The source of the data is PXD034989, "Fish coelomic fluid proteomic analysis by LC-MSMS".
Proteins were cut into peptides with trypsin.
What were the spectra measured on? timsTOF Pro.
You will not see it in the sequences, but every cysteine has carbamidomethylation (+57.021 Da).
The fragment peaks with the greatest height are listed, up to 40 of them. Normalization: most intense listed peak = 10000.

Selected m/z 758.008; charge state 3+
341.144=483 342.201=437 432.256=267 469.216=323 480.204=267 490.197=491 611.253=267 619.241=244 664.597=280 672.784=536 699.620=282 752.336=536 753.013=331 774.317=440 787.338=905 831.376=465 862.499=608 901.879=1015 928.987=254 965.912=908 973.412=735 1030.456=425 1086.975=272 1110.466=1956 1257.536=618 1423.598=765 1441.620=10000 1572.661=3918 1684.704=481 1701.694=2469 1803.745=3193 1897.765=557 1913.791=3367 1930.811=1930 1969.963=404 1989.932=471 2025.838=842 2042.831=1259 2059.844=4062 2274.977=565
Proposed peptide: VLEQTEMPSFHAQYMDSMK (confidence 99%)
Formula: C98H150N24O32S3; Calculated mass: 2271.0010 Da; Share of listed intensity explained: 79%; Backbone bonds with an ion: 14 of 18; Neutral mass: 2271.002 Da; Stretches of unproven order: A12-Q13, D16-K19
Fragment ions: 1441.620 -> y12, 2059.844 -> y17, 1572.661 -> y13, 1913.791 -> y16-NH3, 1701.694 -> y14, 1110.466 -> y9, 1930.811 -> y16, 2042.831 -> y17-NH3, 901.879 -> y15 2+, 965.912 -> y16 2+, 1423.598 -> y12-H2O, 973.412 -> y8, 1257.536 -> y10, 672.784 -> y11 2+, 752.336 -> parent-NH3 3+, 490.197 -> internal QTEM, 1684.704 -> y14-NH3, 831.376 -> b7, 774.317 -> y6, 342.201 -> b3, 469.216 -> internal PSFH, 1086.975 -> y18 2+, 480.204 -> y4, 611.253 -> y5